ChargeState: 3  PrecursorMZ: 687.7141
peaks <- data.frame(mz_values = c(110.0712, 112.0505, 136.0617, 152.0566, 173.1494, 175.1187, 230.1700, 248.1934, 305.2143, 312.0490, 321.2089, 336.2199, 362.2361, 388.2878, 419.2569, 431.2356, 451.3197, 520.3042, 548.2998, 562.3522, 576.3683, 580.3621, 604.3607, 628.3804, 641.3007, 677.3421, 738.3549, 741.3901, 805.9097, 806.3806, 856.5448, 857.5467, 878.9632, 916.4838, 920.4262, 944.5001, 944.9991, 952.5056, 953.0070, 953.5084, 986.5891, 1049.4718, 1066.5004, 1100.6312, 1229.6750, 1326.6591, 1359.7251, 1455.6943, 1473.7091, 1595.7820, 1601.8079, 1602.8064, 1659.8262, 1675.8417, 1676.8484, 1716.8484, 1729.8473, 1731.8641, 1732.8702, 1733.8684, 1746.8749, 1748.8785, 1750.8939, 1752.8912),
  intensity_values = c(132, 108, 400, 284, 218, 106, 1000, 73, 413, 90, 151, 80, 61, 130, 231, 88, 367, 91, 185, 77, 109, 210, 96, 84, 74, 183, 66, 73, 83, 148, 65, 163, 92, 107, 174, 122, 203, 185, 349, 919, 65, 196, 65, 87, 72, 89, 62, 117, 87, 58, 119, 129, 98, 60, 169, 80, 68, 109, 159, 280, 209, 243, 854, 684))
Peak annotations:
451.3197 → y(1)
580.3621 → y(2)
628.3804 → y(5)++
419.2569 → b(1)
548.2998 → b(2)
677.3421 → b(3)
806.3806 → b(4)
920.4262 → b(5)
1049.4718 → b(6)
741.3901 → b(7)++
805.9097 → b(8)++
562.3522 → y(2)-H2O
520.3042 → a(2)
305.2143 → cleaved tag
Proposed sequence: (+304.21)-NEEENEK(+304.21)EK(+304.21)
Probability: 99%
Theoretical neutral mass: 2060.1207 Da; Precursor error: -0.1 ppm; Explained intensity: 21%; Cleavages seen: 8 of 8; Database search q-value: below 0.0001; Protein: Proteasome adapter and scaffold protein ECM29 (ECPAS, Q5VYK3); Species: Homo sapiens; Order not shown by the fragments: none

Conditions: Organism: Homo sapiens. Proteolysis: trypsin. Note that the data were acquired on Orbitrap Exploris 480 with HCD fragmentation.